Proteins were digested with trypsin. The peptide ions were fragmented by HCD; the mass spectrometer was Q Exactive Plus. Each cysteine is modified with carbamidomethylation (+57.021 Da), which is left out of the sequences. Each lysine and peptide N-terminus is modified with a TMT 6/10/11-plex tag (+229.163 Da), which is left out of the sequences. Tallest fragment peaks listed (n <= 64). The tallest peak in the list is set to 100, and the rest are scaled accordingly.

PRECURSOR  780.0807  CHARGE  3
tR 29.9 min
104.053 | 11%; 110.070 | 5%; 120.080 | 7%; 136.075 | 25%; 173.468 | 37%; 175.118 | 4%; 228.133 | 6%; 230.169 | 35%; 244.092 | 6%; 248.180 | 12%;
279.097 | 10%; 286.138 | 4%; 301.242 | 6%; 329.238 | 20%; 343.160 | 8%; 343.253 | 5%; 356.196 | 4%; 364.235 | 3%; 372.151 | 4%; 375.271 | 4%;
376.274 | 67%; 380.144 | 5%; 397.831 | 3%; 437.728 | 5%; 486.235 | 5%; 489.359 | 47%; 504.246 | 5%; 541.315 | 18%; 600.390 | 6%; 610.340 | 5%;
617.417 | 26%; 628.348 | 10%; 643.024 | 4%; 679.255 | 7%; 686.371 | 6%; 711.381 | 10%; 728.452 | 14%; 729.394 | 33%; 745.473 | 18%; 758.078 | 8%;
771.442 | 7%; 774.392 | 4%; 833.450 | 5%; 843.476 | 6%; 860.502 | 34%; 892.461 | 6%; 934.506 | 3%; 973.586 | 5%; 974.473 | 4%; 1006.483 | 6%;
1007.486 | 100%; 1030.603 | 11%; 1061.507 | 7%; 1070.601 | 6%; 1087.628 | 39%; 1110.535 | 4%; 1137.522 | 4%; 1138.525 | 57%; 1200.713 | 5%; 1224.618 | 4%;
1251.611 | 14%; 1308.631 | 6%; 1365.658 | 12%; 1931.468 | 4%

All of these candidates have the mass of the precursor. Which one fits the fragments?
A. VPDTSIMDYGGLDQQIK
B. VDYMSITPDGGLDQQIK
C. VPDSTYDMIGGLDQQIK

Choice C, VPDSTYDMIGGLDQQIK. A count of matched b and y ions gives 14 for A, 12 for B and 19 for C.

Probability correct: 0.99
Fragment ions:
104.053 → immonium M
136.075 → immonium Y
228.133 → int IGG
230.169 → tag ion
244.092 → int DQ
279.097 → int YD
286.138 → int GLD
301.242 → a1
329.238 → b1
343.160 → int GGLD
372.151 → int DQQ
376.274 → y1
380.144 → int TYD
489.359 → y2
541.315 → b3
600.390 → y3-NH3
610.340 → b4-H2O
617.417 → y3
628.348 → b4
679.255 → int PDSTYD
711.381 → b5-H2O
728.452 → y4-NH3
729.394 → b5
745.473 → y4
843.476 → y5-NH3
860.502 → y5
892.461 → b6
973.586 → y6
1007.486 → b7
1030.603 → y7
1070.601 → y8-NH3
1087.628 → y8
1110.535 → a8
1138.525 → b8
1200.713 → y9
1251.611 → b9
1308.631 → b10
1365.658 → b11